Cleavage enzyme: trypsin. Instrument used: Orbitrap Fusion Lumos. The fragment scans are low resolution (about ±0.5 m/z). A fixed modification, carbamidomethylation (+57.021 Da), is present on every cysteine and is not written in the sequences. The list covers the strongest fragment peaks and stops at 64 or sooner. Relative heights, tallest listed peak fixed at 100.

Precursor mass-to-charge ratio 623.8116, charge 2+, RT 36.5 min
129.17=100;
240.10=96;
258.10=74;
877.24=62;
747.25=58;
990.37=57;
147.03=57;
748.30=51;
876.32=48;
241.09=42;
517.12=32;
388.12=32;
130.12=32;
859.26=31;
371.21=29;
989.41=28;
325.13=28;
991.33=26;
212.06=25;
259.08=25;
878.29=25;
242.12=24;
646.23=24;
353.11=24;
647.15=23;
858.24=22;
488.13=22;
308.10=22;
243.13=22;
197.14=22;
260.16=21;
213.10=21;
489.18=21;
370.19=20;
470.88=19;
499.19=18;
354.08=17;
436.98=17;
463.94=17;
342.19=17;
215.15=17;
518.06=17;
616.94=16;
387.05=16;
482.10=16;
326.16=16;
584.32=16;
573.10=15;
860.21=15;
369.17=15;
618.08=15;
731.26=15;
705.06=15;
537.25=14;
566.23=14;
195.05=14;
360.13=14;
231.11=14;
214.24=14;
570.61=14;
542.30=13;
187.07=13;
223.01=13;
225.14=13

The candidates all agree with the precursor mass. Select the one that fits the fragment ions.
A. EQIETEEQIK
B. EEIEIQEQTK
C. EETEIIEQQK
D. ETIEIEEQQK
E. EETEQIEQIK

EQIETEEQIK (A). Looking at matched b and y ions, we get 11 for A, 2 for B, 4 for C, 3 for D and 9 for E.

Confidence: 99%
Fragment ions:
m/z 258.10: b_2
m/z 747.25: y_6
m/z 147.03: y_1
m/z 876.32: y_7
m/z 517.12: y_4
m/z 388.12: y_3
m/z 859.26: b_7
m/z 371.21: b_3 or y_3-NH3
m/z 989.41: y_8
m/z 646.23: y_5
m/z 353.11: b_3-H2O
m/z 370.19: y_3-H2O
m/z 499.19: y_4-H2O
m/z 482.10: b_4-H2O
m/z 860.21: b_7 13C